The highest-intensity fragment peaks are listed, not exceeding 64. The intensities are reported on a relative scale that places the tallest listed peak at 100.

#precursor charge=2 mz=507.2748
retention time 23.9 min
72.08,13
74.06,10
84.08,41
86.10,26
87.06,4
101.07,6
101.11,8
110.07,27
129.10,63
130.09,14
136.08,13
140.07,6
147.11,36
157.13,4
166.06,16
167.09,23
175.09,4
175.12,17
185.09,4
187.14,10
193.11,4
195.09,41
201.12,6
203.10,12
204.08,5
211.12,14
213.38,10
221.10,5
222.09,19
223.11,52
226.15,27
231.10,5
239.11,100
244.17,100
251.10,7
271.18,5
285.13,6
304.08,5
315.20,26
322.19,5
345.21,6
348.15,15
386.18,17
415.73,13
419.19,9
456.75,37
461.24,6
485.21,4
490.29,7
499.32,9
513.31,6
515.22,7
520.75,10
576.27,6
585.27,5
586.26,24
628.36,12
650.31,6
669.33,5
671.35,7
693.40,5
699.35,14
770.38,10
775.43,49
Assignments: 147.11: y1 | 244.17: y2 | 315.20: y3 | 499.32: y5 | 628.36: y6 | 775.43: y7 | 456.75: y8^2+ | 239.11: b2 | 386.18: b3 | 515.22: b4 | 586.26: b5 | 699.35: b6 | 770.38: b7 | 129.10: y1-H2O | 130.09: y1-NH3 | 226.15: y2-H2O | 221.10: b2-H2O | 74.06: a1 | 211.12: a2 | 671.35: a6 | 285.13: int HF | 348.15: int FEA | 461.24: int FEAI | 84.08: immonium K-NH3 | 86.10: immonium L/I | 101.11: immonium K | 110.07: immonium H
Interpretation: THFEAIAPK
Probability: 99%
Elemental formula: C47H72N12O13 | Calculated monoisotopic mass: 1012.5342 Da | Precursor mass error: +0.9 ppm | Precursor neutral mass: 1012.535 Da | Order not fixed by the main ion series: none

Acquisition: Organism(s): Maribacter sp. MAR_2009_72. The sample: strain: MAR_2009_72 (DSM 29384); material: cells; medium: HaHa_100V with 0.3 g/L casamino acids; treatment: galactose; dose: 2 g/L; time: harvest at OD600 0.25. Digestion protease: trypsin. Instrument used: Q Exactive HF. Fragmentation used: HCD.